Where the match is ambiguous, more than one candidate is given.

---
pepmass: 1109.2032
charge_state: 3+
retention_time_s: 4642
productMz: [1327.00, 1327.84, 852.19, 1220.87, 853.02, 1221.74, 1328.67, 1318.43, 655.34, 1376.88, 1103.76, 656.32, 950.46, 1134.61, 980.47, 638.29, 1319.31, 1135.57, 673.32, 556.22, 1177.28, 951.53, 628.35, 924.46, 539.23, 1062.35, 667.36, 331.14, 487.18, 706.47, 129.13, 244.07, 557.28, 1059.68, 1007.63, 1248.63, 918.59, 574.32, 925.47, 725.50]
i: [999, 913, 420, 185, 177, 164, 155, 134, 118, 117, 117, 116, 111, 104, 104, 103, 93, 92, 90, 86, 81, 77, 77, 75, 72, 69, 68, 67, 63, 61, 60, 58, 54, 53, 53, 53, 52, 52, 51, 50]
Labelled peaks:
667.36,y_5
924.46,y_8
1134.61,y_10
1248.63,y_11
852.19,y_15 2+
1177.28,y_21 2+
1220.87,y_22 2+
1327.00,y_24 2+
244.07,b_3
487.18,b_5
574.32,b_6
673.32,b_7
556.22,b_6-H2O
655.34,b_7-H2O
925.47,y_8 iso1
1135.57,y_10 iso1
Assignment: GVSNESVPDSPARTPQPPEMNPLSAVNMFQK isolated at M+1
Est. probability: 70%
Alternative assignments: GVSNESVPDSPARTPQ[Deamidated]PPEMNPLSAVNMFQK, probability 10%; another sequence or form, probability 20%
Source protein: Growth arrest-specific 2 like 3 (Gas2l3, A0A0R4J1A6)
Species: Mus musculus

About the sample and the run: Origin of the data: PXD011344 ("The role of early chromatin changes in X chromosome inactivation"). organism=Mus musculus. Experimental condition: strain: TX1072 female embryonic stem cell line or derived clone; material: embryonic stem cell nuclear extract; extract: anti-FLAG immunoprecipitation, on-bead digest. Cleavage enzyme: trypsin. These are HCD spectra acquired on Orbitrap Fusion. Fragment masses are of low resolution, good to about 0.5 m/z.